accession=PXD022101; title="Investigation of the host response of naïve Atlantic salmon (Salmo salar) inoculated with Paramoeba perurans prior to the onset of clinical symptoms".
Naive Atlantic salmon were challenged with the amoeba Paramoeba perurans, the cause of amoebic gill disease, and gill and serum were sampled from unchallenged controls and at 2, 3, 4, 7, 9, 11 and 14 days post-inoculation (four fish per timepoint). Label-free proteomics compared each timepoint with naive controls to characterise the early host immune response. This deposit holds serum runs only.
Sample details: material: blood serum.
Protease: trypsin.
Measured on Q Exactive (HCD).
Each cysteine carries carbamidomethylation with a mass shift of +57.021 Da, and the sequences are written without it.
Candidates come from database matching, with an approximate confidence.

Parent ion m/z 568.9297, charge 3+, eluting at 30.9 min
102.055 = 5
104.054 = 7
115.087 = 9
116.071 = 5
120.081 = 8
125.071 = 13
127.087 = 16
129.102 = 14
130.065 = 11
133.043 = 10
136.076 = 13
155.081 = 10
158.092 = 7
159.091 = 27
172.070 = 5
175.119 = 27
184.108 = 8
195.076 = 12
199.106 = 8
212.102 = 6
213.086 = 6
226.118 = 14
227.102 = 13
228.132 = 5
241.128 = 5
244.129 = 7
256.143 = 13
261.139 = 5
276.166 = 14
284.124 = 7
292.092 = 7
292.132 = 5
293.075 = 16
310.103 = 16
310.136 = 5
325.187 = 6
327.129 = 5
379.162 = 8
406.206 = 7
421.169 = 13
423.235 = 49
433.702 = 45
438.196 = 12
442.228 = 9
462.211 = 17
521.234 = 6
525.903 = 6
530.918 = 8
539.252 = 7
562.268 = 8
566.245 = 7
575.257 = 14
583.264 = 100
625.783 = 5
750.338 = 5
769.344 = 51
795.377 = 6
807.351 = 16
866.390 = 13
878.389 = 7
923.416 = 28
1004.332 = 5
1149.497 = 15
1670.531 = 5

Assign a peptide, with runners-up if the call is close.
- NPDKTPEGPWCFTR (prob. 0.99)

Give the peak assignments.
- y4, 583.264
- y5, 769.344
- y3, 423.235
- y6++, 433.702
- y7, 923.416
- y1, 175.119
- imm(W), 159.091
- y7++, 462.211
- internal GP-CO, 127.087
- b3-NH3, 310.103
- y2, 276.166
- y9++, 575.257
- y6, 866.390
- internal PE, 227.102
- b2-NH3, 195.076
- b4-NH3, 438.196
- internal GP, 155.081
- imm(C(cam)), 133.043
- internal PDKT, 442.228
- internal TP, 199.106
- y13+++, 530.918
- imm(F), 120.081
- a2, 184.108
- internal PEG, 284.124
- internal DK, 244.129
- y4-NH3, 566.245
- y1-NH3, 158.092
- y3-NH3, 406.206
- b2, 212.102
- internal PD, 213.086
- y4++, 292.132
- imm(E), 102.055
- b3, 327.129
- y10++, 625.783